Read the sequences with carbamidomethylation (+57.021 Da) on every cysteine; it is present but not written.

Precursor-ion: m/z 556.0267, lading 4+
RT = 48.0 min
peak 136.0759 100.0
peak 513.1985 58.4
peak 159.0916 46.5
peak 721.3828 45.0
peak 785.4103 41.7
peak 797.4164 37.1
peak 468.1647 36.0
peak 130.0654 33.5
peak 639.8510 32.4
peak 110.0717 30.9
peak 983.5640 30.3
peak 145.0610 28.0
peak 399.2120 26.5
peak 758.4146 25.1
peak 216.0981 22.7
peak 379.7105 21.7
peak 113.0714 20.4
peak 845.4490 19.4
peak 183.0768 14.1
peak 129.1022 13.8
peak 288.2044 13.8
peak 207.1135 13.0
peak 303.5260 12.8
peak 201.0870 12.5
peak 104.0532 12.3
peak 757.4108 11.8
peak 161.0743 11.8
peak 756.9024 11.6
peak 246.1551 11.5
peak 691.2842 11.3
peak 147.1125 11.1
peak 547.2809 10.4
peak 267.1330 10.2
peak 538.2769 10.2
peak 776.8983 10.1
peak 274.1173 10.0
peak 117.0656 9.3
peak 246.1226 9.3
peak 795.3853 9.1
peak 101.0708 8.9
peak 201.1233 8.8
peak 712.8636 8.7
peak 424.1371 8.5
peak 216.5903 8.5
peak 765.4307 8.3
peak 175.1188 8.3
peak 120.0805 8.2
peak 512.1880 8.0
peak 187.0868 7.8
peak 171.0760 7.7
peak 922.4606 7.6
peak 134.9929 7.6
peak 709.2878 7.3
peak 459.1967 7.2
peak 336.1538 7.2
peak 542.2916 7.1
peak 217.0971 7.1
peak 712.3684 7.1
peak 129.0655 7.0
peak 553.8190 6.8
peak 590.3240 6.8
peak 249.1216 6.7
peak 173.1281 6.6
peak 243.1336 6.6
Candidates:
1) SGAYSWGAYGTHPYVLLNHK (90%)
Calculated monoisotopic mass: 2220.0752 Da; Bonds covered: 8 of 19; Source protein: Oligopeptidase F (pepF, A0ABT6TJ53); Observed mass: 2220.078 Da; Order not shown by the fragments: S1-G2, Y4-W6, G10-H12, P13-H19
Ions assigned: y1 at 147.1125, y8 at 983.5640, y11^2 at 639.8510, y12^2 at 721.3828, y13^2 at 756.9024, y14^2 at 785.4103, b2 at 145.0610, b3 at 216.0981, b7 at 709.2878, y1-H2O at 129.1022, y12-NH3^2 at 712.8636, y14-NH3^2 at 776.8983, b7-H2O at 691.2842, a2 at 117.0656, internal GA-CO at 101.0708, internal GA at 129.0655, internal SW-CO at 246.1226, internal SW at 274.1173, internal YGTH at 459.1967, imm H at 110.0717, imm Y at 136.0759, imm W at 159.0916, y13^2 iso1 at 757.4108

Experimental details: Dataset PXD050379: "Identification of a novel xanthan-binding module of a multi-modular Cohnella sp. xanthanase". Species sampled: Cohnella sp. Experimental condition: strain: 56 VKM B-36720; genome: JAZDQE000000000; material: culture supernatant (secretome); extract: in-gel tryptic digest. Digestion was done with trypsin. Mass spectrometer Q Exactive HF, fragmentation HCD.